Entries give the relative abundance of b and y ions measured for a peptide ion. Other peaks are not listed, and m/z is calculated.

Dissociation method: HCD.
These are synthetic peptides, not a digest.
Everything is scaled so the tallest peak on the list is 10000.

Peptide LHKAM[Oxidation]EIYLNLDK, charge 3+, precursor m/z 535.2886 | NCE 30
147.113 / 5220 [y(1)] | 251.150 / 3086 [b(2)] | 262.140 / 4058 [y(2)] | 363.684 / 2225 [b(6)++] | 375.224 / 1771 [y(3)] |
383.211 / 1367 [y(6)++] | 420.226 / 3933 [b(7)++] | 489.267 / 3130 [y(4)] | 501.758 / 1455 [b(8)++] | 558.299 / 1295 [b(9)++] |
602.351 / 3762 [y(5)] | 615.321 / 2039 [b(10)++] | 677.358 / 2881 [y(11)++] | 726.360 / 2305 [b(6)] | 745.887 / 4314 [y(12)++] |
765.414 / 10000 [y(6)] | 878.498 / 1052 [y(7)]

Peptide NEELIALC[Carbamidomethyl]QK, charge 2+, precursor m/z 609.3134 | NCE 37
147.113 / 855 [y(1)] | 244.093 / 10000 [b(2)] | 275.171 / 2297 [y(2)] | 366.707 / 46 [y(6)++] | 373.135 / 8013 [b(3)] |
435.202 / 7690 [y(3)] | 486.219 / 1213 [b(4)] | 548.286 / 4380 [y(4)] | 599.304 / 83 [b(5)] | 619.323 / 8086 [y(5)] |
670.341 / 85 [b(6)] | 732.407 / 4514 [y(6)] | 845.491 / 1857 [y(7)] | 974.534 / 1304 [y(8)] | 1103.577 / 84 [y(9)]

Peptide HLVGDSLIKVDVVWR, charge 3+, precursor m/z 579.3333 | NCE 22
175.119 / 483 [y(1)] | 251.150 / 3801 [b(2)] | 350.219 / 341 [b(3)] | 451.266 / 1854 [y(7)++] | 522.267 / 4539 [b(5)] |
531.819 / 1186 [b(10)++] | 559.335 / 393 [y(4)] | 589.332 / 1175 [b(11)++] | 607.866 / 3159 [y(10)++] | 674.362 / 1357 [y(5)] |
693.891 / 1122 [y(12)++] | 722.383 / 1630 [b(7)] | 743.425 / 10000 [y(13)++] | 773.430 / 2100 [y(6)] | 799.967 / 3247 [y(14)++] |
835.467 / 2133 [b(8)] | 901.525 / 1304 [y(7)]

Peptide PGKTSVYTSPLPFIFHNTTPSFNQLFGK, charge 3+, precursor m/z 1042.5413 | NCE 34
147.113 / 2046 [y(1)] | 155.081 / 1311 [b(2)] | 204.134 / 5396 [y(2)] | 283.176 / 10000 [b(3)] | 351.203 / 7759 [y(3)] |
384.224 / 4177 [b(4)] | 464.287 / 2585 [y(4)] | 471.256 / 1768 [b(5)] | 570.325 / 4390 [b(6)] | 592.345 / 937 [y(5)] |
614.832 / 450 [b(12)++] | 688.366 / 1185 [b(13)++] | 706.388 / 2389 [y(6)] | 733.388 / 2490 [b(7)] | 745.873 / 769 [y(13)++] |
819.407 / 627 [y(14)++] | 834.436 / 1764 [b(8)] | 853.457 / 1273 [y(7)] | 921.468 / 2123 [b(9)] | 940.489 / 1004 [y(8)] |
943.994 / 438 [b(17)++] | 998.010 / 1484 [y(17)++] | 1037.542 / 6543 [y(9)] | 1103.078 / 570 [y(19)++] | 1131.604 / 2014 [b(11)] |
1138.589 / 2041 [y(10)] | 1146.594 / 671 [y(20)++] | 1239.637 / 1971 [y(11)] | 1353.680 / 2419 [y(12)] | 1375.726 / 681 [b(13)] |
1488.810 / 677 [b(14)] | 1490.739 / 2231 [y(13)] | 1637.807 / 1013 [y(14)]

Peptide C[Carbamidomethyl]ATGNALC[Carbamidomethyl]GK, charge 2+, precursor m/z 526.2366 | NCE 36
147.113 / 1234 [y(1)] | 204.134 / 3271 [y(2)] | 232.075 / 4094 [b(2)] | 333.123 / 2109 [b(3)] | 364.165 / 10000 [y(3)] |
477.249 / 3962 [y(4)] | 548.286 / 2067 [y(5)] | 575.224 / 176 [b(6)] | 662.329 / 1217 [y(6)] | 719.350 / 4229 [y(7)] |
820.398 / 5815 [y(8)] | 891.435 / 1324 [y(9)]